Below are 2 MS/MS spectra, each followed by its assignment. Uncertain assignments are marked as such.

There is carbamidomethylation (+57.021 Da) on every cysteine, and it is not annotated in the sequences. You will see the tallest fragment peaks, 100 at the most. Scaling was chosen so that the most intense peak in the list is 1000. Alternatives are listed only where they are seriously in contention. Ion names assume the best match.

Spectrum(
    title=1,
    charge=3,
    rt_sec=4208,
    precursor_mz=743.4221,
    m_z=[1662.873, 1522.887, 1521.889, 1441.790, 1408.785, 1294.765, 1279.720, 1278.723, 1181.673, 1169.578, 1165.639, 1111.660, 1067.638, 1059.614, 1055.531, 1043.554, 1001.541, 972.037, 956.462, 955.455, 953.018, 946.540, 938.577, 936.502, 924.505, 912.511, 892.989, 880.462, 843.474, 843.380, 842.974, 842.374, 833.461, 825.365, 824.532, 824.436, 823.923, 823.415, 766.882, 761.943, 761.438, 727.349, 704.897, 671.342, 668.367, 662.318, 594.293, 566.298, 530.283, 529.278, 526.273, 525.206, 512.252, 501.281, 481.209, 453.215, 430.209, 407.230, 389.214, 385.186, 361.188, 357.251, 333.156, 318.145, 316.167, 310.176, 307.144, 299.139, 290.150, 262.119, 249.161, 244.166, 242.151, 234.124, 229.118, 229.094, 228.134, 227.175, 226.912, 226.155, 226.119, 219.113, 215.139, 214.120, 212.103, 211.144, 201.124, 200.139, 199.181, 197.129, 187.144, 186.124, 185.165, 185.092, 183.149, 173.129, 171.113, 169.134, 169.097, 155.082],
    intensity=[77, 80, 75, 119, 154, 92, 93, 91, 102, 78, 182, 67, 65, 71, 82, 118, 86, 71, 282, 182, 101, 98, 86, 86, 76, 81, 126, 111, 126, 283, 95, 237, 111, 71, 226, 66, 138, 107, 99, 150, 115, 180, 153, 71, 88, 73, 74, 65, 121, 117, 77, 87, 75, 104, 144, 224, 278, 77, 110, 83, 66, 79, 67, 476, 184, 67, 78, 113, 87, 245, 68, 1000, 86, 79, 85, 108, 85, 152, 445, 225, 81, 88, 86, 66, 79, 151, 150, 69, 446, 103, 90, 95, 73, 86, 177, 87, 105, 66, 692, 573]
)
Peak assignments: y2 +PK (244.166); y3 +L (357.251); y7 (824.532); y8 +N (938.577); y9 +Q[+0.9840] (1067.638); y10 +N (1181.673); y11 +L (1294.765); y12 +N (1408.785); y12++ (704.897); y13 +I (1521.889); y13++ (761.438); y14++ +Y (842.974); y15++ +Y (924.505); y16++ +G (953.018); y17++ +P (1001.541); b2 +LL (227.175); b16++ (936.502); y2-H2O (226.155); a2 (199.181); int. PGY (318.145); int. PGYY (481.209); int. PGYYI (594.293); y13++ M+1 (761.943); y14++ M+1 (843.474); y13 M+1 (1522.887)
Leading candidate: LLPGYYINLNQ[+0.9840]NPRTLLPK 0.80; or LLPGYYINLN[+0.9840]QNPRTLLPK 0.15
The peaks do not settle the modification site.
Observed mass: 2227.244 Da

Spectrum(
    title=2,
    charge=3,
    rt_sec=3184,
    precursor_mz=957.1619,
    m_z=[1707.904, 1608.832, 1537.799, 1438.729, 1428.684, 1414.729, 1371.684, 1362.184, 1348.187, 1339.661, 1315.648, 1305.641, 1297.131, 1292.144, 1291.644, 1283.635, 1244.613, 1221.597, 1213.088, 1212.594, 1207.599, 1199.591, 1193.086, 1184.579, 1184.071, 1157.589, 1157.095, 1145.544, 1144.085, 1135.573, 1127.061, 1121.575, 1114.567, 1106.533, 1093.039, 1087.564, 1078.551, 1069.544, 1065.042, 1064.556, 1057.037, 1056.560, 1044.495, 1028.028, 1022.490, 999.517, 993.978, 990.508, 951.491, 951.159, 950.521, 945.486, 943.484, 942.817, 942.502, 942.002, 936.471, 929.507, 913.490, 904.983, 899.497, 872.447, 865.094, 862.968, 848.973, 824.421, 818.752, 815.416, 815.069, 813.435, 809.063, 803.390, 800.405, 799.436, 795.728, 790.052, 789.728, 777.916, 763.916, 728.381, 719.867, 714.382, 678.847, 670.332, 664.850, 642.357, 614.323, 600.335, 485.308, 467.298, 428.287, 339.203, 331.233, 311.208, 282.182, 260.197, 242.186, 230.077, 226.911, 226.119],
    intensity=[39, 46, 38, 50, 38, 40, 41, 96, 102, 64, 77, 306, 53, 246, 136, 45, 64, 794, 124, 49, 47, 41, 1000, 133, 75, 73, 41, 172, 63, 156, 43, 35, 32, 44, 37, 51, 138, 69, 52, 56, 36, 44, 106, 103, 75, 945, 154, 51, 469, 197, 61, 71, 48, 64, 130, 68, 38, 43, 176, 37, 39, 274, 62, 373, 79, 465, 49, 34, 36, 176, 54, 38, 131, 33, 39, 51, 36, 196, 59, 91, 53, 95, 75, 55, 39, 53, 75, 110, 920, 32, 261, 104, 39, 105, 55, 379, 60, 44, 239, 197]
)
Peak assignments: y2 +LK (260.197); y3 +A (331.233); y4 +P (428.287); y5 +G (485.308); y6 +D (600.335); y7 +N (714.382); y8 +T (815.416); y9 +G (872.447); y11 +GD (1044.495); y12 +T (1145.544); y13 +V (1244.613); y14 +A (1315.648); y15 +V (1414.729); b9 (943.484); b11++ +QR (614.323); b12++ +Q[+0.9840] (678.847); b13++ +V (728.381); b14++ +V (777.916); b15++ +A (813.435); b16++ +V (862.968); b17++ +T (913.490); b18++ +G (942.002); b19++ +D (999.517); b20++ +G (1028.028); b21++ +T (1078.551); b22++ +N (1135.573); b23++ +D (1193.086); b24++ +G (1221.597); b26++ +PA (1305.641); b27++ +L (1362.184); y2-H2O (242.186); b12-NH3 (1339.661); b12-NH3++ (670.332); b13-NH3 (1438.729); b13-NH3++ (719.867); b14-NH3 (1537.799); b15-NH3 (1608.832); b16-NH3 (1707.904); b17-NH3++ (904.983); b19-H2O++ (990.508); b21-H2O++ (1069.544); b22-NH3++ (1127.061); b23-H2O++ (1184.071); b23-NH3++ (1184.579); b24-H2O++ (1212.594); b24-NH3++ (1213.088); b26-NH3++ (1297.131); parent-H2O+++ (951.159); parent-NH3+++ (951.491); int. GPA (226.119); int. ND (230.077); int. PAL (282.182); int. GPAL (339.203); b18++ M+1 (942.502)
Leading candidate: GIIDSTQVEQRQ[+0.9840]VVAVTGDGTNDGPALK 0.50; or GIIDSTQ[+0.9840]VEQRQVVAVTGDGTNDGPALK 0.30; or GIIDSTQVEQ[+0.9840]RQVVAVTGDGTNDGPALK 0.15
The peaks do not settle the modification site.
Observed mass: 2868.464 Da

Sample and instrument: Proteolysis: trypsin. These are HCD spectra acquired on Orbitrap Exploris 480.